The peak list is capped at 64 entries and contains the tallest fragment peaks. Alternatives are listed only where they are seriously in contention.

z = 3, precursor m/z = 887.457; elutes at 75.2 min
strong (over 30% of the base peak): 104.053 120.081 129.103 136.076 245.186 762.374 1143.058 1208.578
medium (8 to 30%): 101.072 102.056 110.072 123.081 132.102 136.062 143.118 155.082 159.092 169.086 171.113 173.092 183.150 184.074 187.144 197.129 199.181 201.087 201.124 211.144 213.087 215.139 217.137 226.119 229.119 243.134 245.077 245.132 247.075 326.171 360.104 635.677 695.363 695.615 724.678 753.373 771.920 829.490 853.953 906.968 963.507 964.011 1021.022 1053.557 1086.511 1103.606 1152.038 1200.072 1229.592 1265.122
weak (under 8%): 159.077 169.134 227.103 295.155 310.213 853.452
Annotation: 101.07 = Q immonium | 102.06 = E immonium | 104.05 = M immonium | 132.10 = y1 | 136.08 = Y immonium | 183.15 = a2 | 211.14 = b2 | 245.19 = y2 | 310.21 = b3 | 360.10 = DED internal | 906.97 = b16^2+ | 963.51 = b17^2+ | 964.01 = b17^2+ 13C | 1021.02 = b18^2+ | 1053.56 = b10 | 1143.06 = b20^2+ | 1200.07 = b21-17^2+ | 1208.58 = b21^2+ | 1265.12 = b22^2+
Ranking:
#1 IPVGSLKNEDTPNRQYLDEDMLL	highly likely, 90%
Chemical formula: C115H186N30O40S
Matched intensity: 45%
Bond coverage: 9 of 22
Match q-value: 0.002
Source protein: Secretogranin-2 (Scg2, Q03517)
Position in protein: 569-591
Precursor neutral mass: 2659.349 Da
Stretches of unproven order: I1-P2, G4-D10, T11-Y16, E19-D20

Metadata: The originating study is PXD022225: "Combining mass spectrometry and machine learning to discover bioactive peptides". The sample was obtained from Mus musculus. Conditions of this sample: material: brain; strain: C57BL/KS; genotype: Lepr db/+; health: lean control; time: age 15 weeks. The peptides were measured without protease digestion. The method of fragmentation was HCD.